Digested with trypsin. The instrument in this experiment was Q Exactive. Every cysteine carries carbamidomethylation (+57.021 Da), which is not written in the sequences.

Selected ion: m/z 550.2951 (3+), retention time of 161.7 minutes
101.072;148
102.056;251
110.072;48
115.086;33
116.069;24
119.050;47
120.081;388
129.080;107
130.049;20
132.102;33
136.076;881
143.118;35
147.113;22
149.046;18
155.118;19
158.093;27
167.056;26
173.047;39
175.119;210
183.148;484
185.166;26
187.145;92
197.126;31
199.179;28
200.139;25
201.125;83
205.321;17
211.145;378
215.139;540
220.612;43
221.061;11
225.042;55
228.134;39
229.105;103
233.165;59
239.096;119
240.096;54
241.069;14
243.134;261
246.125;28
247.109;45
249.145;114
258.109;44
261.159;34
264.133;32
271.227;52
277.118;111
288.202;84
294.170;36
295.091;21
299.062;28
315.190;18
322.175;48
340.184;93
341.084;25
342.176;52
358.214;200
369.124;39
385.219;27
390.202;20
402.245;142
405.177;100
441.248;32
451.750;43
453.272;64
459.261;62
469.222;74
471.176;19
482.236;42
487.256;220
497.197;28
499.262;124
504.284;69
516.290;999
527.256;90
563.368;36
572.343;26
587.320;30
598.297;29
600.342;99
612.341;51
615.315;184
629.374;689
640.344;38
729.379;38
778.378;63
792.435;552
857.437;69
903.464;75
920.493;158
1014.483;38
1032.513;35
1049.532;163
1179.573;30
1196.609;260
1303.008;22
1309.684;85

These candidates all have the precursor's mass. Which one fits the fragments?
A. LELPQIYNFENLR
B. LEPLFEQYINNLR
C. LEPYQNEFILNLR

B; LEPLFEQYINNLR. Matched b and y fragment ions: 6 for A, 17 for B and 6 for C.

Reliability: high, 99%
Identified fragments:
- 516.290: y4
- 136.076: imm(Y)
- 629.374: y5
- 792.435: y6
- 215.139: a2
- 183.148: internal-PL-CO
- 120.081: imm(F)
- 211.145: internal-PL
- 243.134: b2
- 1196.609: y9
- 102.056: imm(E)
- 487.256: internal-EPLF
- 175.119: y1
- 358.214: internal-PLF
- 615.315: internal-PLFEQ
- 1049.532: y8
- 920.493: y7
- 101.072: imm(Q)
- 402.245: y3
- 499.262: y4-NH3
- 277.118: internal-FE
- 405.177: internal-FEQ
- 600.342: b5
- 340.184: b3
- 1309.684: y10
- 288.202: y2
- 903.464: y7-NH3
- 857.437: b7
- 453.272: b4
- 778.378: internal-PLFEQY
- 233.165: internal-LF-CO
- 240.096: internal-EQ-H2O
- 342.176: internal-INN
- 612.341: y5-NH3
- 322.175: b3-H2O
- 258.109: internal-EQ
- 228.134: internal-IN
- 729.379: b6
- 1032.513: y8-NH3
- 261.159: internal-LF
- 1179.573: y9-NH3
- 385.219: y3-NH3
- 158.093: y1-NH3
- 572.343: a5
- 200.139: internal-IN-CO
- 390.202: internal-LFE
- 315.190: y5++